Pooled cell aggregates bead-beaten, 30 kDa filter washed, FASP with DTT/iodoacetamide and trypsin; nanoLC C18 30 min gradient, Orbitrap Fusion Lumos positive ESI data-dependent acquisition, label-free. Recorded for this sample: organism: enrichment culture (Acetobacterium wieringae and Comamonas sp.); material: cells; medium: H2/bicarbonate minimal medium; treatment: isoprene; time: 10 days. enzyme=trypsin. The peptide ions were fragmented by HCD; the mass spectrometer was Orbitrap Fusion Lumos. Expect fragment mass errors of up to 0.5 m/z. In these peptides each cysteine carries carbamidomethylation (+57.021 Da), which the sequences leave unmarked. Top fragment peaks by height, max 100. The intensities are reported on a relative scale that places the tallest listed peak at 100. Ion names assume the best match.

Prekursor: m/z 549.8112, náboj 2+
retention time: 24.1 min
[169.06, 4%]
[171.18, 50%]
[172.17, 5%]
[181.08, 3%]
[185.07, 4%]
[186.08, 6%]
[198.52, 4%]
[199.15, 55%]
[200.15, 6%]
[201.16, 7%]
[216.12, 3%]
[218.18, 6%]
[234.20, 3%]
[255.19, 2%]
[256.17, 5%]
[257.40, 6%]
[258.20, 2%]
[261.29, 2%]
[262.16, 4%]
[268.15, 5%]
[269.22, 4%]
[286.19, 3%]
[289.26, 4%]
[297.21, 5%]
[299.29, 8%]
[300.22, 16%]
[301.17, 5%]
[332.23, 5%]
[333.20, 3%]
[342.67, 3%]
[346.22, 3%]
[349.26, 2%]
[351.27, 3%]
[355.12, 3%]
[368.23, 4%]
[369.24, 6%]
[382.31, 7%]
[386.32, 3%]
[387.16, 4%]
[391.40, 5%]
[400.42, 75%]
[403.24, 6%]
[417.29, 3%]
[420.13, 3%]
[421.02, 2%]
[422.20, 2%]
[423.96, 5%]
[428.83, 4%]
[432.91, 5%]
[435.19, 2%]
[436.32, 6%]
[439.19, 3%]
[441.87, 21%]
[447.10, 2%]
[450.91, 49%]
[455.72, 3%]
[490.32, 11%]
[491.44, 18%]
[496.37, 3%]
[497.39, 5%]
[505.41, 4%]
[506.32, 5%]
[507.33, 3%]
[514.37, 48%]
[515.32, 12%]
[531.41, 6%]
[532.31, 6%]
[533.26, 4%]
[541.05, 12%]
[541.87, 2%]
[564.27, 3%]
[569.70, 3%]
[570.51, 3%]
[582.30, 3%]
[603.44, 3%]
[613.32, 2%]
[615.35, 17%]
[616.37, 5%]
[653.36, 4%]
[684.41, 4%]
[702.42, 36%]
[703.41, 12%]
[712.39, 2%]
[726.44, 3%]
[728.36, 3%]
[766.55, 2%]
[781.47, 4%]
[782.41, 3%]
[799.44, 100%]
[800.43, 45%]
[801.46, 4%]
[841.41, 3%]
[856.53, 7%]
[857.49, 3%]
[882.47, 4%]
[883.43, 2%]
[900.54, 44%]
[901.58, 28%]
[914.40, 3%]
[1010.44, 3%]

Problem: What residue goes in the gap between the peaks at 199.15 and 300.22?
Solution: Difference 101.07, in line with threonine (T) (residue mass 101.05).

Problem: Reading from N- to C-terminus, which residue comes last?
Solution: Lysine, symbol K.

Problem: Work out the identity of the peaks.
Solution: 171.18 a2, 181.08 b2-H2O, 199.15 b2, 201.16 y2-NH3, 218.18 y2, 299.29 y6-H2O++, 300.22 b3, 346.22 y3, 369.24 a4, 400.42 y8++, 417.29 y4, 441.87 y9-H2O++, 450.91 y9++, 491.44 y10-H2O++, 514.37 y5, 515.32 y5 isotope, 541.05 prec-H2O++, 615.35 y6, 616.37 y6 isotope, 684.41 y7-H2O, 702.42 y7, 703.41 y7 isotope, 781.47 y8-H2O, 799.44 y8, 800.43 y8 isotope, 882.47 y9-H2O, 900.54 y9, 901.58 y9 isotope

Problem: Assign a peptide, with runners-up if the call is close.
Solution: VVTPSTPAQAK, probability 99%